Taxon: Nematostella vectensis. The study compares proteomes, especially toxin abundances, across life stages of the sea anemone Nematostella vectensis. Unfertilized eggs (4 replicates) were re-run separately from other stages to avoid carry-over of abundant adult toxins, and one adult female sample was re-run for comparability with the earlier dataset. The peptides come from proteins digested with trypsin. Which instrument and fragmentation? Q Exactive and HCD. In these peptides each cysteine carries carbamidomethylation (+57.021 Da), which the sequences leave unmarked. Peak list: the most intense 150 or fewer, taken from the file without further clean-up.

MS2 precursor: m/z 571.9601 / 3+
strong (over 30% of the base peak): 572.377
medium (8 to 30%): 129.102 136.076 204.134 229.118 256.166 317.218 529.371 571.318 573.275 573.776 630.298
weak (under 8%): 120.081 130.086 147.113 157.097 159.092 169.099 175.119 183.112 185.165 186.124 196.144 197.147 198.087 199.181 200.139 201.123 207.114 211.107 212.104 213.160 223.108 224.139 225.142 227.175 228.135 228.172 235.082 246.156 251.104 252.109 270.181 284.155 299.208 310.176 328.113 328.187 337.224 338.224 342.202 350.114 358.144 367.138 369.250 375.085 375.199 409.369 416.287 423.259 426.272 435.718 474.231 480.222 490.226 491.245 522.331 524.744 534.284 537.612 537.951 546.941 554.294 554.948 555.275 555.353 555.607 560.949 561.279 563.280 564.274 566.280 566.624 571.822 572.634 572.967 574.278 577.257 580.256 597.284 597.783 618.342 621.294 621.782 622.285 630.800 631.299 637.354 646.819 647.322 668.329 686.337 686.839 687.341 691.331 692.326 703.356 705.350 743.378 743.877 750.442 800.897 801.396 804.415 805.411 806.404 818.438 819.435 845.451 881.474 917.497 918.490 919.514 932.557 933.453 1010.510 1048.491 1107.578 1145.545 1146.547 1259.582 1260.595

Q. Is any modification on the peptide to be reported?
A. Negative.

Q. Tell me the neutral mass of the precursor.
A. 1712.858 Da, which is the difference m/z − 1.00728 multiplied by 3.

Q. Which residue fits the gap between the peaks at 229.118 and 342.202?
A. The spacing comes out at 113.084. That corresponds to leucine or isoleucine (L/I), residue mass 113.084.

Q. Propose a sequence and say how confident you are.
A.
  IDIINPDDLKSDEAR | 99%

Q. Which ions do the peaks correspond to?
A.
175.119 y_1
201.123 a_2
211.107 b_2-H2O
229.118 b_2
246.156 y_2
328.113 int(PDD)
342.202 b_3
375.199 y_3
490.226 y_4
524.744 y_9++
564.274 y_10-H2O++
566.280 parent-NH3+++
577.257 y_5
621.294 y_11-H2O++
621.782 y_11-NH3++
622.285 y_11-NH3++ isotope
630.298 y_11++
630.800 y_11++ isotope
631.299 y_11++ 2nd isotope
686.839 y_12++
687.341 y_12++ isotope
705.350 y_6
743.378 y_13++
743.877 y_13++ isotope
800.897 y_14++
801.396 y_14++ isotope
818.438 y_7
819.435 y_7 isotope
1048.491 y_9
1145.545 y_10
1146.547 y_10 isotope
1259.582 y_11
1260.595 y_11 isotope

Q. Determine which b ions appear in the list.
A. b2 and b3.